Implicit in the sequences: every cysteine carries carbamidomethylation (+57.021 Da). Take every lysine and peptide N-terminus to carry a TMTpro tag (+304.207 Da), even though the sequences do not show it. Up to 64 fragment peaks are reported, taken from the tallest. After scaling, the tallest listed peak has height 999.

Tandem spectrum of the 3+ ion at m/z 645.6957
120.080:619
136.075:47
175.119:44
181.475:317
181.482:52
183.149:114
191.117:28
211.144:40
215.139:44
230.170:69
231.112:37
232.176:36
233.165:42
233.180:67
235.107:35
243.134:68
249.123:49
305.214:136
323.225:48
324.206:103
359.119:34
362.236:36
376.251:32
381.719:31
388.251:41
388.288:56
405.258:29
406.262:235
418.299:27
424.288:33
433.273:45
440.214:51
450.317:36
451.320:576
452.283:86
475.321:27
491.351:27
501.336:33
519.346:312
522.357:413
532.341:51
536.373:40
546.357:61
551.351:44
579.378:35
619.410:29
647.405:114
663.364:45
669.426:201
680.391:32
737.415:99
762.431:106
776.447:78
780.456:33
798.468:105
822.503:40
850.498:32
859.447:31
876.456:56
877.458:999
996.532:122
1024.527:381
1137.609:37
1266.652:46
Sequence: TLQDDFLEFAK
How sure: 99%
Runners-up: none
Mods: only the fixed ones | Elemental formula: C77[13C]14H141N15[15N]4O26 | Error: +0.3 ppm | Explained intensity: 67% | Bonds covered: 10 of 10 | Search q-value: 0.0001 | Neutral mass: 1934.065 Da
Peak assignments: 120.080 imm F, 215.139 internal LE-CO, 243.134 internal LE, 305.214 intact tag, 359.119 internal QDD, 406.262 b(1), 451.320 y(1), 491.351 a(2), 501.336 b(2)-H2O, 519.346 b(2), 522.357 y(2), 619.410 a(3), 647.405 b(3), 669.426 y(3), 762.431 b(4), 780.456 y(4)-H2O, 798.468 y(4), 859.447 b(5)-H2O, 877.458 b(5), 996.532 a(6), 1024.527 b(6), 1137.609 b(7), 1266.652 b(8)

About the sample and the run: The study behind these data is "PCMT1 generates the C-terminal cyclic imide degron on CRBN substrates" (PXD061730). The study covers Homo sapiens and Mus musculus. Sample details: run type: fraction series; material: hippocampus; tmt channels: wild type and Crbn knockout mice (4 each); fraction: 7. enzyme=trypsin. The fragmentation method was HCD, and the measurements were made on Orbitrap Eclipse.